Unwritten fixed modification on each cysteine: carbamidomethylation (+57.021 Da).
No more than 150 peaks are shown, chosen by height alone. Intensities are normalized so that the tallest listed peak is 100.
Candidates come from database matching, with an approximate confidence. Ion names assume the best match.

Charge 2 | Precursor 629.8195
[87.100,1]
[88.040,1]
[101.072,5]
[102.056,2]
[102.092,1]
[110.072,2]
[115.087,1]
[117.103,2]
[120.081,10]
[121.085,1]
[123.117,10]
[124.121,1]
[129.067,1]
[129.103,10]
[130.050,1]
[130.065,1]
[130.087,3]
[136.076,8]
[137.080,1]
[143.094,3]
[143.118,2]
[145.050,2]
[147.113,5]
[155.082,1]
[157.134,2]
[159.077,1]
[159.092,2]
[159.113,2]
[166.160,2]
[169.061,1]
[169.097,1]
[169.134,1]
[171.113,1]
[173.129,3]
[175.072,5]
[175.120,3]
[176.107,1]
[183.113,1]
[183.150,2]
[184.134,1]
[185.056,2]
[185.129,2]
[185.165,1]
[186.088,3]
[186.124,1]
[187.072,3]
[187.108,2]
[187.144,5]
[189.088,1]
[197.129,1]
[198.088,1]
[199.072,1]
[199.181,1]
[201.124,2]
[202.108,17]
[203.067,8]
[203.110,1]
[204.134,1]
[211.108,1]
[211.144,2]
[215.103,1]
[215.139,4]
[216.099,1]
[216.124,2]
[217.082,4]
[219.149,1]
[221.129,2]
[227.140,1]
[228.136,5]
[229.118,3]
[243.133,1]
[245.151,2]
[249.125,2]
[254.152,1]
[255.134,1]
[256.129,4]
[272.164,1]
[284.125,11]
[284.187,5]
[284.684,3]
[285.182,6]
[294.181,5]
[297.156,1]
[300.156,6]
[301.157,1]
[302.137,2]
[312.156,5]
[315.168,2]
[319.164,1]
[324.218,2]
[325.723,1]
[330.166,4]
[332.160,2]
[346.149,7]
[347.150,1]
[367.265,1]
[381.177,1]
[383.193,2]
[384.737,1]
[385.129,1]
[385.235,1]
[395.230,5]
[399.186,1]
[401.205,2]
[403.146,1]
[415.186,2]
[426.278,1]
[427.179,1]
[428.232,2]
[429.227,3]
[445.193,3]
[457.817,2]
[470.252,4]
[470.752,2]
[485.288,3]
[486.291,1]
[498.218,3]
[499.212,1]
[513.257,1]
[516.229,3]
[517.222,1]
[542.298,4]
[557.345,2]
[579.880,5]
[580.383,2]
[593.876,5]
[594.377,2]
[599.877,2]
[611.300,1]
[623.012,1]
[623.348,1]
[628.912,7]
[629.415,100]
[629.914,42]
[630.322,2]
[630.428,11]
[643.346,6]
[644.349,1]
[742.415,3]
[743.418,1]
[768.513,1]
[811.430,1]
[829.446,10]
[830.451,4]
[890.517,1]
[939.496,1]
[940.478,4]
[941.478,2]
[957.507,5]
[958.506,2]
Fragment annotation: 147.113 is y1 +K | 294.181 is y2 +F | 395.230 is y3 +T | 542.298 is y4 +F | 643.346 is y5 +T | 742.415 is y6 +V | 829.446 is y7 +S | 957.507 is y8 +Q | 203.067 is b2 +DS | 302.137 is b3 +V | 517.222 is b5 +QS | 129.103 is y1-H2O | 130.087 is y1-NH3 | 811.430 is y7-H2O | 939.496 is y8-H2O | 940.478 is y8-NH3 | 470.252 is y8-H2O^2+ | 185.056 is b2-H2O | 284.125 is b3-H2O | 499.212 is b5-H2O | 88.040 is a1 | 175.072 is a2 | 297.156 is internal SVQ-H2O | 315.168 is internal SVQ | 101.072 is imm Q | 120.081 is imm F | 121.085 is imm F isotope | 470.752 is y8-H2O^2+ isotope | 644.349 is y5 isotope | 743.418 is y6 isotope | 830.451 is y7 isotope | 941.478 is y8-NH3 isotope | 958.506 is y8 isotope
First choice: DSVQSVTFTFK [99%]
Modifications: none | Calculated mass: 1257.6241 Da | Precursor mass error: +0.3 ppm | Protein: Glucose-6-phosphate 1-dehydrogenase (G6PDH, D7FLD0) | Taxon: Ectocarpus siliculosus | Order not shown by the fragments: D1-S2

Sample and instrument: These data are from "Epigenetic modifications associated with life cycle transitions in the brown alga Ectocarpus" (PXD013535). Material from Ectocarpus siliculosus was analysed. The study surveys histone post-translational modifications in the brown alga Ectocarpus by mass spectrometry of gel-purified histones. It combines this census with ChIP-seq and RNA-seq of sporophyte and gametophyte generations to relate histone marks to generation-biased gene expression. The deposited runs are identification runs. Experimental condition: strain: Ec32; material: histones from isolated nuclei; extract: acid-extracted histones, SDS-PAGE gel band, protease digest. Proteolysis was carried out with trypsin. How were the spectra acquired? On Q Exactive HF-X, using HCD.